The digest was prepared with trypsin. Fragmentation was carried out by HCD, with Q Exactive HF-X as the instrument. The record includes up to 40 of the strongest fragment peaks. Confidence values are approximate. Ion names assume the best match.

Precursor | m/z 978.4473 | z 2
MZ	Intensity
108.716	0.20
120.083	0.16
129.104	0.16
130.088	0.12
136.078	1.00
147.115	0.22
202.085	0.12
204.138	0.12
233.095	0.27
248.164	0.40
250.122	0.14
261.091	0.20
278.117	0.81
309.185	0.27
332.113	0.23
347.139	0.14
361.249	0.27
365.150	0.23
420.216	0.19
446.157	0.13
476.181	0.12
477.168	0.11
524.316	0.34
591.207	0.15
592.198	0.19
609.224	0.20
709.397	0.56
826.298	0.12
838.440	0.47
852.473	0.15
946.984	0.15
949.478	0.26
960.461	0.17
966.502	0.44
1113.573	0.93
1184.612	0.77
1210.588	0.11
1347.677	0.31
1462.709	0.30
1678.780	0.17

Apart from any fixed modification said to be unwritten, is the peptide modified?
None to report.

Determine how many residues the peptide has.
16 residues in total.

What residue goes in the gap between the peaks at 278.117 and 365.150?
A residue mass of 87.032, that of serine (S), matches the observed gap of 87.033.

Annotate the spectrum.
147.115 y1 +K
248.164 y2 +T
361.249 y3 +L
524.316 y4 +Y
709.397 y6 +GQ
838.440 y7 +E
966.502 y8 +Q
1113.573 y9 +F
1184.612 y10 +A
1347.677 y11 +Y
1462.709 y12 +D
1678.780 y14 +SE
278.117 b2 +YN
365.150 b3 +S
609.224 b5 +ED
129.104 y1-H2O
130.088 y1-NH3
949.478 y8-NH3
261.091 b2-NH3
347.139 b3-H2O
476.181 b4-H2O
477.168 b4-NH3
591.207 b5-H2O
592.198 b5-NH3
826.298 b7-NH3
250.122 a2
202.085 int NS
332.113 int SED
446.157 int NSED
120.083 imm. F
136.078 imm. Y

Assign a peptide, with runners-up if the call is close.
YNSEDYAFQEGQYLTK - confident, 99%